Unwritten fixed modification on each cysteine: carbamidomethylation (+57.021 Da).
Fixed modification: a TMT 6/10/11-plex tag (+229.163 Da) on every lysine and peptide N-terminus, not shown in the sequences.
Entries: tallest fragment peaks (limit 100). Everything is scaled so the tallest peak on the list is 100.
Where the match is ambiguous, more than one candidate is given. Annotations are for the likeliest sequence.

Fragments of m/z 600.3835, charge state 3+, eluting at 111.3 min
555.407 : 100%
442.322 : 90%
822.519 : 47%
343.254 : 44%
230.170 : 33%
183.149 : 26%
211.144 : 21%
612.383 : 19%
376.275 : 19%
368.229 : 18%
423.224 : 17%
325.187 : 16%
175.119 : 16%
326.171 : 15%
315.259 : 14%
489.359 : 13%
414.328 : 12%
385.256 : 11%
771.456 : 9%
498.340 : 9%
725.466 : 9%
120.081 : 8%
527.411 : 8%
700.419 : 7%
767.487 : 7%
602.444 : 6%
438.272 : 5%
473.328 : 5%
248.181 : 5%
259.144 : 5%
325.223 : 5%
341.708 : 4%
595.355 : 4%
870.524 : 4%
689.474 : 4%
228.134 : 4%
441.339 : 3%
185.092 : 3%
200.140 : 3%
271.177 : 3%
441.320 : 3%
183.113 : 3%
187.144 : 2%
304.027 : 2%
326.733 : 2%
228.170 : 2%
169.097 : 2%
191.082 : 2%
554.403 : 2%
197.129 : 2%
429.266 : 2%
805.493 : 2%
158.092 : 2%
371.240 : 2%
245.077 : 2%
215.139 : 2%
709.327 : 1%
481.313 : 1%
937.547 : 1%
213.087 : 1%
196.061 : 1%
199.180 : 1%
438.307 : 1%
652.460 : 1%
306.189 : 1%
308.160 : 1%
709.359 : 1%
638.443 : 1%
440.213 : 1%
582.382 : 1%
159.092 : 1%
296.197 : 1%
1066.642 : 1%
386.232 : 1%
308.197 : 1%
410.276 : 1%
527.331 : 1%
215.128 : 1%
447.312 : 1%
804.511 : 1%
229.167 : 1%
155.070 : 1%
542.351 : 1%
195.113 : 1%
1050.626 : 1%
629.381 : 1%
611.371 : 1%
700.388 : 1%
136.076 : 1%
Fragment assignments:
175.119,y1 +R
385.256,y3 +PL
498.340,y4 +L
612.383,y5 +N
725.466,y6 +L
822.519,y7 +P
937.547,y8 +D
1050.626,y9 +L
343.254,b1 +L
442.322,b2 +V
555.407,b3 +L
652.460,b4 +P
158.092,y1-NH3
271.177,y2-NH3
368.229,y3-NH3
481.313,y4-NH3
595.355,y5-NH3
805.493,y7-NH3
315.259,a1
414.328,a2
527.411,a3
183.149,internal LP-CO
185.092,internal DP-CO
195.113,internal PP
200.140,internal LN-CO
211.144,internal LP
213.087,internal DP
228.134,internal LN
308.197,internal LPP
325.187,internal PLN
326.171,internal PLD
423.224,internal PPLD
438.272,internal PLNL
440.213,internal DPLN
230.170,intact tag
Candidates: {"LVLPPLDPLNLPLR": "very strong"}
Molecular formula: C83[13C]4H148N19[15N]O20
Calculated mass: 1798.1283 Da
Precursor mass error: +0.2 ppm
Share of listed intensity explained: 78%
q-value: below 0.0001
Protein's organism: Mus musculus
Order not fixed by the main ion series: P12-L13

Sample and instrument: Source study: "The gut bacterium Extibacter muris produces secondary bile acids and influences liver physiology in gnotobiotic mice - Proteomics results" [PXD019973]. Organism(s): Mus musculus. Recorded for this sample: material: liver. Peptides were generated by digestion with trypsin. Acquired on Q Exactive HF.